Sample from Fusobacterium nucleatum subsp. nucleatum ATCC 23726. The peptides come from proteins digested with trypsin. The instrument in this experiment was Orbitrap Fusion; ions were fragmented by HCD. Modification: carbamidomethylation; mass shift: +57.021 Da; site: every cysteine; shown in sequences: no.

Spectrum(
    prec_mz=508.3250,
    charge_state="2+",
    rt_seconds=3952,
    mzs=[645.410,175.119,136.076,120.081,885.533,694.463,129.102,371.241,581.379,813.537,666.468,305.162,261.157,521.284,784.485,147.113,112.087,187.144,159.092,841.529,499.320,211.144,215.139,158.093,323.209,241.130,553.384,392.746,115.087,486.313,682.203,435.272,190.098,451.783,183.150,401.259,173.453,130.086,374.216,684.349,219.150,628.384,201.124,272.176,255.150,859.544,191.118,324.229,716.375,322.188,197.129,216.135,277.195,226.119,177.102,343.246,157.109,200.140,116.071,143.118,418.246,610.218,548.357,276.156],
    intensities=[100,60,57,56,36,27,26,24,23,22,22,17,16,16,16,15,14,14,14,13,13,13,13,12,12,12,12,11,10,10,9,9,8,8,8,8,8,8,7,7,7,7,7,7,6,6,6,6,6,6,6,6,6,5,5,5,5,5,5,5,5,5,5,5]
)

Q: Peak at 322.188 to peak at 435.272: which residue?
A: A residue mass of 113.084, that of leucine or isoleucine (L/I), matches the observed gap of 113.084.

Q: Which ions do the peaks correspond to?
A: 112.09 (R-NH3 immonium) | 120.08 (F immonium) | 157.11 (y(1)-H2O) | 158.09 (y(1)-NH3) | 175.12 (y(1)) | 183.15 (PI-CO internal) | 187.14 (a(2)) | 197.13 (b(2)-H2O) | 211.14 (PI internal) | 215.14 (b(2)) | 305.16 (y(2)-NH3) | 322.19 (y(2)) | 323.21 (y(5)^2+) | 324.23 (PII internal) | 343.25 (a(3)) | 371.24 (b(3)) | 392.75 (y(6)-NH3^2+) | 401.26 (y(6)^2+) | 418.25 (y(3)-NH3) | 435.27 (y(3)) | 451.78 (y(7)^2+) | 499.32 (parent-H2O^2+) | 548.36 (y(4)) | 553.38 (a(5)) | 581.38 (b(5)) | 628.38 (y(5)-NH3) | 645.41 (y(5)) | 666.47 (a(6)) | 694.46 (b(6)) | 784.49 (y(6)-NH3) | 813.54 (a(7)) | 841.53 (b(7)) | 885.53 (y(7)-NH3)

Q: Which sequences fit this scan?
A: ITRPIIFR [0.99]

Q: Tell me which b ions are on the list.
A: b2, b3, b5, b6 and b7.